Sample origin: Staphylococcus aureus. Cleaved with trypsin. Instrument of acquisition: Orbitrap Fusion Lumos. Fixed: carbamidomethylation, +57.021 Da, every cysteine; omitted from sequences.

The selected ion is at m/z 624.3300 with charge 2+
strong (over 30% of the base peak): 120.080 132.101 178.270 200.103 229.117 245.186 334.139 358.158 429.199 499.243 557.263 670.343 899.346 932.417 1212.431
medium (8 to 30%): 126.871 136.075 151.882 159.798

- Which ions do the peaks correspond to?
  132.101 y1 +L
245.186 y2 +I
200.103 b3 +GAA
557.263 b6 +LDE
670.343 b7 +L
932.417 b9 +FD
229.117 LD internal
334.139 FDA internal
358.158 LDE internal
429.199 ALDE internal
120.080 immonium F

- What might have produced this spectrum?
  1. GAALDELFDAIL, probability 99%